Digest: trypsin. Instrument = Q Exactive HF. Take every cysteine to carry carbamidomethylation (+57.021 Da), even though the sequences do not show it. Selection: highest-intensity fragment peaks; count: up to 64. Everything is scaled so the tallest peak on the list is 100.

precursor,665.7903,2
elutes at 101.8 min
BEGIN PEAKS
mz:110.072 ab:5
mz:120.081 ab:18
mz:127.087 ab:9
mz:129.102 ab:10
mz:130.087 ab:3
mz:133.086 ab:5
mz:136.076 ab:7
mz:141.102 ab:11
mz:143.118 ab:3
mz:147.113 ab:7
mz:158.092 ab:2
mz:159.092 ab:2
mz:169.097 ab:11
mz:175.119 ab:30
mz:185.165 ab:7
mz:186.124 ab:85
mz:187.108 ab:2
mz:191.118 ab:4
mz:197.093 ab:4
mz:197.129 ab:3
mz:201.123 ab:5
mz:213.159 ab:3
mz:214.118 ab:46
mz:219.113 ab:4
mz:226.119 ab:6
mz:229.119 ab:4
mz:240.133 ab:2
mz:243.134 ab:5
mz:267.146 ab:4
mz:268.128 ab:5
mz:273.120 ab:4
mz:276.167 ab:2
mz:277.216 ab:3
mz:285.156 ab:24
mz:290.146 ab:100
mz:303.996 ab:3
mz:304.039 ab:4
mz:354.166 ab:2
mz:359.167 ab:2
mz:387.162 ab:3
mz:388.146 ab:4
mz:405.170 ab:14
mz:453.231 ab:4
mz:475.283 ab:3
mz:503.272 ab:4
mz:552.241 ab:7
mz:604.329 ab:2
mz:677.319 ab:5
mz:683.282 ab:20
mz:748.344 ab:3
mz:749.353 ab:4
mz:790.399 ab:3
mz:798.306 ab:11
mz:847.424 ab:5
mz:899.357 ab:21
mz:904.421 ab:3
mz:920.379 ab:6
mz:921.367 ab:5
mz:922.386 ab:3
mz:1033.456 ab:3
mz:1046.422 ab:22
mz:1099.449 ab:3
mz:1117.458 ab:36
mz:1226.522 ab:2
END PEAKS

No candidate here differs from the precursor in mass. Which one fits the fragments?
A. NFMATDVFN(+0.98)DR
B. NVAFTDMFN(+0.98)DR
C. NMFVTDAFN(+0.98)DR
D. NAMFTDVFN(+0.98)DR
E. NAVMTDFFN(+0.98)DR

Answer: B
In terms of matched b and y ions, the counts are 4 for A, 11 for B, 4 for C, 4 for D and 6 for E.

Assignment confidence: high
Marked peaks:
290.146,y2
186.124,a2
214.118,b2
1117.458,y9
175.119,y1
285.156,b3
1046.422,y8
899.357,y7
683.282,y5
120.081,Imm-F
405.170,y3
798.306,y6
552.241,y4
268.128,b3-NH3
191.118,internal AF-CO
197.093,b2-NH3
273.120,y2-NH3
388.146,y3-NH3
267.146,b3-H2O
219.113,internal AF
387.162,y3-H2O
1099.449,y9-H2O
158.092,y1-NH3